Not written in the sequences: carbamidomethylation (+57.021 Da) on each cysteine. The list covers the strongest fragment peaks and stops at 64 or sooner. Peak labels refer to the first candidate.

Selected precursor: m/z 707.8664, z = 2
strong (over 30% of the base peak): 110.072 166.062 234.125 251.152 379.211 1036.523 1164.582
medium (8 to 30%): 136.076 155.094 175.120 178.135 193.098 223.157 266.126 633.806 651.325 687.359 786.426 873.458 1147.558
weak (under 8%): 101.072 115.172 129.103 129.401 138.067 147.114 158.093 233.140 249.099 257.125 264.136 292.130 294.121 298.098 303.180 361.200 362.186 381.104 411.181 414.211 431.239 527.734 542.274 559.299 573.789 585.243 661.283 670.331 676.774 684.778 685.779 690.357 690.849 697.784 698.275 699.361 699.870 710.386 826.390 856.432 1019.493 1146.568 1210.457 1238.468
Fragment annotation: 175.120 y1 +R | 303.180 y2 +Q | 431.239 y3 +Q | 559.299 y4 +Q | 687.359 y5 +Q | 786.426 y6 +V | 873.458 y7 +S | 1036.523 y8 +Y | 1164.582 y9 +Q | 651.325 y10 2+ +H | 251.152 b2 +LH | 379.211 b3 +Q | 542.274 b4 +Y | 856.432 b7 +SVQ | 158.093 y1-NH3 | 414.211 y3-NH3 | 670.331 y5-NH3 | 1019.493 y8-NH3 | 1146.568 y9-H2O | 1147.558 y9-NH3 | 573.789 y9-H2O 2+ | 233.140 b2-H2O | 361.200 b3-H2O | 362.186 b3-NH3 | 223.157 a2 | 699.361 precursor-NH3 2+ | 257.125 internal QQ | 264.136 internal QY-CO | 266.126 internal HQ | 292.130 internal QY | 101.072 Imm-Q | 110.072 Imm-H | 136.076 Imm-Y
Hits:
1) LHQYSVQQQQR (very strong)
Theoretical neutral mass: 1413.7113 Da | Precursor mass error: +4.9 ppm | Matched intensity: 74% | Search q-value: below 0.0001 | Observed mass: 1413.718 Da | Order not shown by the fragments: none

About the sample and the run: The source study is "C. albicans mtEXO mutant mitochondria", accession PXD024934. Material from Candida albicans was analysed. The sample: material: isolated mitochondria; extract: FASP trypsin digest. Cleaved with trypsin. Run on LTQ Orbitrap Elite, fragmented with HCD.